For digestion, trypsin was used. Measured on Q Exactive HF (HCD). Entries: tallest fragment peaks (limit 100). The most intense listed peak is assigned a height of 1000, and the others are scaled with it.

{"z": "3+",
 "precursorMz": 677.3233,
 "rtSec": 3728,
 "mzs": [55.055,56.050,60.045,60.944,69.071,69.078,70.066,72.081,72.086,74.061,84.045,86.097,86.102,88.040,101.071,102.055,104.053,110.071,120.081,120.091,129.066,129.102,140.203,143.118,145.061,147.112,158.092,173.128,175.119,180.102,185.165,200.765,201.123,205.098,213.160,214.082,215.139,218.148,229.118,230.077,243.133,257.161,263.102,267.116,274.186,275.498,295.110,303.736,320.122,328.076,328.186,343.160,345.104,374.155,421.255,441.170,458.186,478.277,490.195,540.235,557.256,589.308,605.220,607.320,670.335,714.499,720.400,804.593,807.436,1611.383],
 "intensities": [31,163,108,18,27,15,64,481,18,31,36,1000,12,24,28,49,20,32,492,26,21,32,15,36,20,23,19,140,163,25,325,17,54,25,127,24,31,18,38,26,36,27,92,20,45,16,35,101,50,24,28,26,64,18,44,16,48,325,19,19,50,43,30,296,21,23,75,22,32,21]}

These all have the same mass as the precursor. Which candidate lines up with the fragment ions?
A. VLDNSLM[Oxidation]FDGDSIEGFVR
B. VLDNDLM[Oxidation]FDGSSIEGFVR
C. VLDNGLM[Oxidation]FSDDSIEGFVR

Option B. b and y ion matches: 9 for A, 11 for B and 9 for C.

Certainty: confident, 99%
What each peak is:
175.119	y1 +R
274.186	y2 +V
421.255	y3 +F
478.277	y4 +G
607.320	y5 +E
720.400	y6 +I
807.436	y7 +S
213.160	b2 +VL
328.186	b3 +D
557.256	b5 +ND
670.335	b6 +L
158.092	y1-NH3
257.161	y2-NH3
589.308	y5-H2O
540.235	b5-NH3
185.165	a2
145.061	internal GS
173.128	internal SI-CO
201.123	internal SI
205.098	internal GF
215.139	internal IE-CO
229.118	internal LD
230.077	internal DN
243.133	internal IE
263.102	internal FD
267.116	internal M[Oxidation]F-CO
295.110	internal M[Oxidation]F
320.122	internal FDG
343.160	internal LDN
345.104	internal DND
458.186	internal LDND
490.195	internal NDLM[Oxidation]
60.045	imm(S)
72.081	imm(V)
84.045	imm(E-H2O)
86.097	imm(L/I)
88.040	imm(D)
102.055	imm(E)
104.053	imm(M)
120.081	imm(F)